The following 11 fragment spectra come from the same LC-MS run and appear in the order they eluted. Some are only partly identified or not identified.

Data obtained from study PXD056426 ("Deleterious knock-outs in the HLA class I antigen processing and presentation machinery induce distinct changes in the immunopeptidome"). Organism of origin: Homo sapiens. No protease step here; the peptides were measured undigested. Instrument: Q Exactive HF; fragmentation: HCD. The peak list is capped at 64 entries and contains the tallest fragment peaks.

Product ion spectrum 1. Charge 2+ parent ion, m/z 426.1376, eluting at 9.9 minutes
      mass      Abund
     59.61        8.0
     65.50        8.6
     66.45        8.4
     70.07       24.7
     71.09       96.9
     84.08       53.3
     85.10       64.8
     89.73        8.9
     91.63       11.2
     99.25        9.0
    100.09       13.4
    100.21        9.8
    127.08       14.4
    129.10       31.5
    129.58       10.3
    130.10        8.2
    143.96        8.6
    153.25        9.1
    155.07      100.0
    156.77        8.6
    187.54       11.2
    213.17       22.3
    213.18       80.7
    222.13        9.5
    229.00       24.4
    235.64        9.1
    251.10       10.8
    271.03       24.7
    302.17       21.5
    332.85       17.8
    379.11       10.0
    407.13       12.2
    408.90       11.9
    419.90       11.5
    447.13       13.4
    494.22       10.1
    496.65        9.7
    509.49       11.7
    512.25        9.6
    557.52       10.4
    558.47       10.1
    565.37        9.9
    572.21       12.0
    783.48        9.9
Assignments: none
Best candidate: unassigned

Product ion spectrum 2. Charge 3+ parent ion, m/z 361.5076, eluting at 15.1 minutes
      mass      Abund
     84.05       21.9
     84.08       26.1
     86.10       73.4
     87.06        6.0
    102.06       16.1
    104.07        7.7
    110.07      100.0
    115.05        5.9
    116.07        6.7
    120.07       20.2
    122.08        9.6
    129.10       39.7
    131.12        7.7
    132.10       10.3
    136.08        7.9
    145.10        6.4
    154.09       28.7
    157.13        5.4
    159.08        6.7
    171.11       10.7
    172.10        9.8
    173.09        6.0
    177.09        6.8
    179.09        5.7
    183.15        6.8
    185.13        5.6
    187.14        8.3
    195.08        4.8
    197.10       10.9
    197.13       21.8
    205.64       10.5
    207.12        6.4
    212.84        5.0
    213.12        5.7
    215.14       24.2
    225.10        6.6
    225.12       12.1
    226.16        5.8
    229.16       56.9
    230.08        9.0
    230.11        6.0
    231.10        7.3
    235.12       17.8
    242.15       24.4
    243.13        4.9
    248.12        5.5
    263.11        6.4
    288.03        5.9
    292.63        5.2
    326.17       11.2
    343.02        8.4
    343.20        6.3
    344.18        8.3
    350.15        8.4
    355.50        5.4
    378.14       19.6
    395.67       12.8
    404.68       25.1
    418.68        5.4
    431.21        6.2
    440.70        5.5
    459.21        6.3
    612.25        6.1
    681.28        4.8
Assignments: 84.05 is E-H2O immonium | 86.10 is L/I immonium | 102.06 is a1 | 110.07 is H immonium | 132.10 is y1 | 229.16 is y2 | 231.10 is a2 | 344.18 is y6++ | 350.15 is b6-H2O++ | 355.50 is parent-H2O+++ | 378.14 is b3-H2O | 418.68 is b7-H2O++ | 459.21 is HPHS internal | 612.25 is b5-H2O
Best candidate: EEHPHSHPL
Probability correct: 50%

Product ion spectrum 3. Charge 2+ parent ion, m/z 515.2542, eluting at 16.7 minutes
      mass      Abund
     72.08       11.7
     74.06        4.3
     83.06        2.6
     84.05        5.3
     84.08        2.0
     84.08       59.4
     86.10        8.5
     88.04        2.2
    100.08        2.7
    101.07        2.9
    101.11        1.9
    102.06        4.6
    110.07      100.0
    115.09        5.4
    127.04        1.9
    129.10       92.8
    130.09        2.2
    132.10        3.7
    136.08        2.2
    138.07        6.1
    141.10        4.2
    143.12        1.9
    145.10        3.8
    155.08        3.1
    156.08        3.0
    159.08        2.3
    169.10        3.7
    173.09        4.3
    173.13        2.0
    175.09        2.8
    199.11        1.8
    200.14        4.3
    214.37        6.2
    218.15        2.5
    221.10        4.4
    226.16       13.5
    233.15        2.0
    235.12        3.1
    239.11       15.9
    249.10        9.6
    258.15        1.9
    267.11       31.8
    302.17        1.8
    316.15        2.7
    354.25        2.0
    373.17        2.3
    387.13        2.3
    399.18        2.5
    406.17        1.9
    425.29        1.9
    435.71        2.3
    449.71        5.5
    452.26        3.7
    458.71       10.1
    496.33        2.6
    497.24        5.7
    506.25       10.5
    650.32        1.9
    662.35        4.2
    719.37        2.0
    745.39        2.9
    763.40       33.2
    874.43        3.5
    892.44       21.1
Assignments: 74.06 is T immonium | 84.05 is E-H2O immonium | 86.10 is L/I immonium | 102.06 is E immonium | 110.07 is H immonium | 132.10 is y1 | 159.08 is TG internal | 233.15 is y2 | 239.11 is a2 | 249.10 is b2-H2O | 267.11 is b2 | 302.17 is y3-H2O | 399.18 is b7++ | 449.71 is b8++ | 506.25 is parent-H2O++ | 662.35 is y6 | 745.39 is y7-H2O | 763.40 is y7 | 874.43 is y8-H2O | 892.44 is y8
Best candidate: HETGRESTL
Probability correct: 90%
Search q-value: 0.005; Source protein: Small subunit processome component 20 homolog (UTP20, O75691)

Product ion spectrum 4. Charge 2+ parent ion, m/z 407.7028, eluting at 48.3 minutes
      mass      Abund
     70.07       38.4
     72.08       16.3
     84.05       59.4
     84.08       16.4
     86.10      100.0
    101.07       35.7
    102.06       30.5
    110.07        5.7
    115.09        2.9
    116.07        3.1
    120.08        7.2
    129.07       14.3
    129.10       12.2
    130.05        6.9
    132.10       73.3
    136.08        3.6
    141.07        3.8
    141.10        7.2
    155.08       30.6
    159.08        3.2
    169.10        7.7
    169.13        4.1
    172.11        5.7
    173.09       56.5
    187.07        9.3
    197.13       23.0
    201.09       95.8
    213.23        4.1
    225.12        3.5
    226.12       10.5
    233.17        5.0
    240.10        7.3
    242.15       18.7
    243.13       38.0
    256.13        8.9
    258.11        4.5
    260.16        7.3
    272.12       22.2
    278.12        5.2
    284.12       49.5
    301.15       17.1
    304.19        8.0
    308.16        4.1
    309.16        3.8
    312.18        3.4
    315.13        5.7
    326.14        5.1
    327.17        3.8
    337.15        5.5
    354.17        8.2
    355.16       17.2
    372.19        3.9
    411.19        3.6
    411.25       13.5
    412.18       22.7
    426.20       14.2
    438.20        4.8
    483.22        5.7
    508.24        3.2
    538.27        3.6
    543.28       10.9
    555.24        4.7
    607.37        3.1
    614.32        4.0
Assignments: 70.07 is P immonium | 84.05 is E-H2O immonium | 86.10 is L/I immonium | 101.07 is Q immonium | 102.06 is E immonium | 132.10 is y1 | 141.10 is AP-CO internal | 155.08 is PG internal | 159.08 is GE-CO internal | 169.10 is AP internal | 173.09 is a2 | 187.07 is GE internal | 201.09 is b2 | 226.12 is APG internal | 240.10 is EQ-H2O internal | 242.15 is y2-H2O | 243.13 is y2-NH3 | 258.11 is EQ internal | 260.16 is y2 | 272.12 is b3 | 284.12 is PGE internal | 315.13 is GEQ internal | 355.16 is EAPG internal | 412.18 is PGEQ internal | 426.20 is b5 | 543.28 is y5 | 555.24 is b6 | 614.32 is y6
Best candidate: AEAPGEQL
Probability correct: 75%

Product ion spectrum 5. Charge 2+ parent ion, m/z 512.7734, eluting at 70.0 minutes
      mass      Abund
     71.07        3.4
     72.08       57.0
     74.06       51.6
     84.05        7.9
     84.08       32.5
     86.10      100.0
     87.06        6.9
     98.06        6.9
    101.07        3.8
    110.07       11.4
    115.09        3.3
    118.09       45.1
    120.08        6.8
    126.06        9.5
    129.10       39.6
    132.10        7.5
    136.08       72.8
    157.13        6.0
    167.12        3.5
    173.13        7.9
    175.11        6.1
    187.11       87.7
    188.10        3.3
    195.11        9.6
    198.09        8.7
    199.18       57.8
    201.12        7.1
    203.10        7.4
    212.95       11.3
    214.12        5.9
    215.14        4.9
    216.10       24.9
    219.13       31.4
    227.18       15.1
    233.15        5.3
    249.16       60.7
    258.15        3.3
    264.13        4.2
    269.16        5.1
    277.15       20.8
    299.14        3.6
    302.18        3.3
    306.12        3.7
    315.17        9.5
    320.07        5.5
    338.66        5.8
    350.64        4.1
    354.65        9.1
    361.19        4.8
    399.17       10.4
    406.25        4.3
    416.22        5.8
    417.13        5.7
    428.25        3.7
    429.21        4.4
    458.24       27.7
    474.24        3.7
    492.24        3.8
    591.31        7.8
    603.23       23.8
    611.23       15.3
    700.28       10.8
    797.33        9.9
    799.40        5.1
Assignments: 72.08 is V immonium | 74.06 is T immonium | 86.10 is L/I immonium | 87.06 is N immonium | 118.09 is y1 | 136.08 is Y immonium | 201.12 is y2-H2O | 219.13 is y2 | 249.16 is a2 | 277.15 is b2 | 302.18 is y3-H2O | 315.17 is TNV internal | 416.22 is y4-H2O | 428.25 is LTNV internal | 429.21 is TNVN internal | 474.24 is b4-H2O | 492.24 is b4 | 591.31 is b5
Best candidate: YLTNVNTTV
Probability correct: 90%
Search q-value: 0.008; Source protein: Cohesin subunit SA-2 (STAG2, Q8N3U4)

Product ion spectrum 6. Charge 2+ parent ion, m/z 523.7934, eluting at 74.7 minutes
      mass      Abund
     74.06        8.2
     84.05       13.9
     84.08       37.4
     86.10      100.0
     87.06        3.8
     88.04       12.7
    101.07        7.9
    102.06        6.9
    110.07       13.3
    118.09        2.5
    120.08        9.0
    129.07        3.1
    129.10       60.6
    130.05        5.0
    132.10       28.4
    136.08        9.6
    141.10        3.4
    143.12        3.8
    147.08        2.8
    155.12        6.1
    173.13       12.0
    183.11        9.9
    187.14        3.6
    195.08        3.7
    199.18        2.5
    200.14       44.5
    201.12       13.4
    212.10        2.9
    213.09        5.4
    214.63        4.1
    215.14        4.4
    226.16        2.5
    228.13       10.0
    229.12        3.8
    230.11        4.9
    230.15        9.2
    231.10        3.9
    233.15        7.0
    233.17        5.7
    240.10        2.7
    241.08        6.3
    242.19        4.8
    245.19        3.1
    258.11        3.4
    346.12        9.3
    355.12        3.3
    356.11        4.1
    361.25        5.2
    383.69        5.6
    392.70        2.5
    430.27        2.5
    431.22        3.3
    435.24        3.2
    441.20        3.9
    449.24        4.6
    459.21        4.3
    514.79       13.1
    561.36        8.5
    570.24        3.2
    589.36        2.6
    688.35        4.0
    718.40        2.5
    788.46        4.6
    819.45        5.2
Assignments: 74.06 is T immonium | 84.05 is E-H2O immonium | 84.08 is K-NH3 immonium | 86.10 is L/I immonium | 87.06 is a1 | 88.04 is D immonium | 102.06 is E immonium | 132.10 is y1 | 200.14 is a2 | 215.14 is y2-H2O | 228.13 is b2 | 233.15 is y2 | 346.12 is TED internal | 361.25 is y3 | 441.20 is b4-NH3 | 449.24 is b8-H2O++ | 459.21 is LTED internal | 514.79 is parent-H2O++ | 589.36 is y5 | 718.40 is y6 | 819.45 is y7
Best candidate: NLTEDLKTI
Probability correct: 90%
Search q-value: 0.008; Source protein: Kinesin-like protein KIF11 (KIF11, P52732)

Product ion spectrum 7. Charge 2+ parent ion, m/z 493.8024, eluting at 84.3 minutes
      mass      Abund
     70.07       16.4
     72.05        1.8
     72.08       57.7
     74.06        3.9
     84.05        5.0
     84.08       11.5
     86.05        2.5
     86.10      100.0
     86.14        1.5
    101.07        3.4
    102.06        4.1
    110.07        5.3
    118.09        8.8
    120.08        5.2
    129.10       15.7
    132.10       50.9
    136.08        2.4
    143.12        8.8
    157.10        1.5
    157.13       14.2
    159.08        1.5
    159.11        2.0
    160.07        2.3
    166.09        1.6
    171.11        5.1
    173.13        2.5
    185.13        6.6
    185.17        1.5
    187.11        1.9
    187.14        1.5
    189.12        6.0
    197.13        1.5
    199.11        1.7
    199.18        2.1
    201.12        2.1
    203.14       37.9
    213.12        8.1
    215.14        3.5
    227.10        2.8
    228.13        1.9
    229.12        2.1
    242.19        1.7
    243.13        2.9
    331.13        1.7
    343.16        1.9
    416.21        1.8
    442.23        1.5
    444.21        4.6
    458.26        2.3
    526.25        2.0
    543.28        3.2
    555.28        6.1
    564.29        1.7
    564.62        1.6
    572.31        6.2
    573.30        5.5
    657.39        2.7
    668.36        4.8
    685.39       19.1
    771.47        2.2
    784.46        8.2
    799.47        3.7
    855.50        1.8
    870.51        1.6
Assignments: 72.08 is V immonium | 74.06 is T immonium | 84.08 is K-NH3 immonium | 86.10 is L/I immonium | 132.10 is y1 | 143.12 is VA-CO internal | 171.11 is VA internal | 185.13 is y2-H2O | 187.14 is LT-CO internal | 197.13 is LT-H2O internal | 203.14 is y2 | 215.14 is LT internal | 228.13 is NL internal | 242.19 is b2 | 331.13 is TDN internal | 343.16 is DNL internal | 442.23 is DNLV internal | 444.21 is LTDN internal | 458.26 is b4 | 555.28 is b5-NH3 | 572.31 is b5 | 657.39 is a6 | 668.36 is b6-NH3 | 685.39 is b6 | 784.46 is b7 | 855.50 is b8
Best candidate: KLTDNLVAL
Probability correct: 95%
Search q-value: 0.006; Source protein: Cyclin-dependent kinase 16 (CDK16, Q00536)

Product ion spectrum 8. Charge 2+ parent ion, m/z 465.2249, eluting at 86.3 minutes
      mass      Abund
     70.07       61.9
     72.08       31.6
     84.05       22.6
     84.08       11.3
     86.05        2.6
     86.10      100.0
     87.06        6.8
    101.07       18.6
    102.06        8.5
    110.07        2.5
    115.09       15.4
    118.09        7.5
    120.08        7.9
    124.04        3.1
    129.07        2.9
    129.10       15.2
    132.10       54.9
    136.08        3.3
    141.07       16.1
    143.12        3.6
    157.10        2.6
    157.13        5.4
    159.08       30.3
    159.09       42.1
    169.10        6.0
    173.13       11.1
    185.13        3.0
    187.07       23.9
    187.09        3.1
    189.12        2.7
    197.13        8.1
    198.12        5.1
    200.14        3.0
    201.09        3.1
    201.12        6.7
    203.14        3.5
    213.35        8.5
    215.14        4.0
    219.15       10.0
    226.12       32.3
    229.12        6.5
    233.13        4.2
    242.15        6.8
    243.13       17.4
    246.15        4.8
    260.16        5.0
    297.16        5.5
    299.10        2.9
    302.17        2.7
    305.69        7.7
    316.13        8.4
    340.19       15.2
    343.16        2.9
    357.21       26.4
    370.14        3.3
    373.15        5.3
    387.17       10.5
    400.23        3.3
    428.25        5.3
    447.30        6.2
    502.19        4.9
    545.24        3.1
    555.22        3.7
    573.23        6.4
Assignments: 70.07 is P immonium | 84.05 is E-H2O immonium | 86.10 is L/I immonium | 101.07 is Q immonium | 102.06 is E immonium | 132.10 is y1 | 159.08 is a2 | 159.09 is W immonium | 169.10 is AP internal | 187.07 is b2 | 198.12 is PQ-CO internal | 201.09 is EA internal | 226.12 is PQ internal | 242.15 is y2-H2O | 243.13 is y2-NH3 | 260.16 is y2 | 297.16 is APQ internal | 316.13 is EW internal | 340.19 is y3-NH3 | 357.21 is y3 | 373.15 is b3 | 387.17 is WEA internal | 428.25 is y4 | 502.19 is b4 | 545.24 is a5 | 555.22 is b5-H2O | 573.23 is b5
Best candidate: GEWEAPQI
Probability correct: 95%
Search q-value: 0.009

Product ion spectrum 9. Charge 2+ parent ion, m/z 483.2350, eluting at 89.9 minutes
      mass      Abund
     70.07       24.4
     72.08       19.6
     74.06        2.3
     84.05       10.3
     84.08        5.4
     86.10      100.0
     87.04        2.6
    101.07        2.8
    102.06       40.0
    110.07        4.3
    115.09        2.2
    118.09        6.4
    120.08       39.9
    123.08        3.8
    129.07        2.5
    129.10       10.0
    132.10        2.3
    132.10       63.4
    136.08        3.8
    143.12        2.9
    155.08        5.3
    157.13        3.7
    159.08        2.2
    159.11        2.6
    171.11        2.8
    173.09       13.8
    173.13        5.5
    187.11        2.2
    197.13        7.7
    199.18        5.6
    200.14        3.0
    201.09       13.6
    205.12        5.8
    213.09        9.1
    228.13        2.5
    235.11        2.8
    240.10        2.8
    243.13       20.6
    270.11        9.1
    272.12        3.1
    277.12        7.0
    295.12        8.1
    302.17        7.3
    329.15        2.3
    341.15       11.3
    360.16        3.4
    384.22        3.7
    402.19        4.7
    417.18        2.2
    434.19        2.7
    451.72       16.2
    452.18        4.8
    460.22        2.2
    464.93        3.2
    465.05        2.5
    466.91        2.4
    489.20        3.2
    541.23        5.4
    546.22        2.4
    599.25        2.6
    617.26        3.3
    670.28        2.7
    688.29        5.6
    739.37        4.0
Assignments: none
Best candidate: unassigned

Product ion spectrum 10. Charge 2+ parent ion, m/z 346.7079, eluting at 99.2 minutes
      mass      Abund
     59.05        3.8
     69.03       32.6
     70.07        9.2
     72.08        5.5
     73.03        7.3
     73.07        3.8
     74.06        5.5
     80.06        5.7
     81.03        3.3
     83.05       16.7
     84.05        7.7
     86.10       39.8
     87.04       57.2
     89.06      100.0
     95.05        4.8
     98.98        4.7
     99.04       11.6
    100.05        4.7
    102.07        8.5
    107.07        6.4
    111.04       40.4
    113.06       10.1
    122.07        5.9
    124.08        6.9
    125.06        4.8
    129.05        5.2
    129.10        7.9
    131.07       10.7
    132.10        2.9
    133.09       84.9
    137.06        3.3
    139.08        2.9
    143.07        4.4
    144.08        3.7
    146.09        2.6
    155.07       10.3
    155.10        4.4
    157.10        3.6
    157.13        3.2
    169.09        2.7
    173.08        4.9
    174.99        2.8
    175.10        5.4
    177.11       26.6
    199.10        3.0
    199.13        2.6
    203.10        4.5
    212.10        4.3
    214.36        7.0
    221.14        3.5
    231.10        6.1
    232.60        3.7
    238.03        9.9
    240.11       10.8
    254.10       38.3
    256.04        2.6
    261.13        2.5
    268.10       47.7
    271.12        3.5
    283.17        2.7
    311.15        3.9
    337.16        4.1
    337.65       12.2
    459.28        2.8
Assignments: none
Best candidate: unassigned

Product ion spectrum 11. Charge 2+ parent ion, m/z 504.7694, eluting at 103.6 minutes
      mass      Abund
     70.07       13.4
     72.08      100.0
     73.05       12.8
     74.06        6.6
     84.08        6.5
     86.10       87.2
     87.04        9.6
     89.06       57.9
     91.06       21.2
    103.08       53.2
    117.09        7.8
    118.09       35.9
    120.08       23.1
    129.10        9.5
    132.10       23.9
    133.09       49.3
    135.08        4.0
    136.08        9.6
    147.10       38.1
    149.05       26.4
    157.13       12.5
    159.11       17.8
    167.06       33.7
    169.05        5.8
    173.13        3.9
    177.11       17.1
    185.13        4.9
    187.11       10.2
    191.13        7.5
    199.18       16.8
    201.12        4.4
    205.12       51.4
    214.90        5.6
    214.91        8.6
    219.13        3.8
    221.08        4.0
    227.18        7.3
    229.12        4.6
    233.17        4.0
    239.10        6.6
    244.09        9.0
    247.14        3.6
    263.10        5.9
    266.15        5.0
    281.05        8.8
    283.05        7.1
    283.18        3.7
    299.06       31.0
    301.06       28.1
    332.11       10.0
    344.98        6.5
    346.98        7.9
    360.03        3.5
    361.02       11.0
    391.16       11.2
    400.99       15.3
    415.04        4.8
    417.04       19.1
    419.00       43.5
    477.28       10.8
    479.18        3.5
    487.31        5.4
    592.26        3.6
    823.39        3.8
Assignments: none
Best candidate: unassigned